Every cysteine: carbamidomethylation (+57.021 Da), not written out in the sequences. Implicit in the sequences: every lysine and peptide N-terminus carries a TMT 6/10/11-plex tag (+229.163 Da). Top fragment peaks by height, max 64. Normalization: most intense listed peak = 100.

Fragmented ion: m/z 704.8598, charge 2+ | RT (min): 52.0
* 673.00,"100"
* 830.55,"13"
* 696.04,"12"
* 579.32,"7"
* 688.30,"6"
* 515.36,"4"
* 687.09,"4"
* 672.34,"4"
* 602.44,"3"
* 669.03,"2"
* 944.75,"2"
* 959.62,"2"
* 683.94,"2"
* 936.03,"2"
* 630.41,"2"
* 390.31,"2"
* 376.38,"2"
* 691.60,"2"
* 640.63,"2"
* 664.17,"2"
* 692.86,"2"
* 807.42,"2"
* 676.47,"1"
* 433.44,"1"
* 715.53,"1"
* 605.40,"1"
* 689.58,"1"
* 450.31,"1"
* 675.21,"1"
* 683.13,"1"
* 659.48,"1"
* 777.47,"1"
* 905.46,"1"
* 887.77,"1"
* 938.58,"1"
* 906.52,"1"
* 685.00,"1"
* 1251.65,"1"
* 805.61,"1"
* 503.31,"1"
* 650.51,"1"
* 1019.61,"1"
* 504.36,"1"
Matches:
#1 CLVIDEM[Oxidation]QR - very high, 99%
PTMs: oxidation on M7 | Formula: C55[13C]4H102N15[15N]O19S2 | Monoisotopic mass: 1407.7053 Da | Precursor mass error: -0.2 ppm | Bonds covered: 5 of 8 | Protein's organism: Homo sapiens | Precursor neutral mass: 1407.705 Da
Ions assigned: 390.31 [b1]; 450.31 [y3]; 579.32 [y4]; 602.44 [b3]; 696.04 [precursor-H2O 2+]; 715.53 [b4]; 830.55 [b5]; 959.62 [b6]

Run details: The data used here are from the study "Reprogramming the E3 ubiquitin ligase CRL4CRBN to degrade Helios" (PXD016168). Derived from Homo sapiens. The sample: run type: fraction series; strain: Jurkat; material: cells; health: T-cell acute lymphoblastic leukemia cell line; time: 4 hours; tmt channels: vehicle (DMSO) x3, ALV1 1 µM, ALV2 1 µM; fraction: 14. The proteins underwent trypsin digestion. Spectra were acquired by CID fragmentation; the instrument was Orbitrap Fusion Lumos. MS2 resolution: low (0.5 m/z tolerance).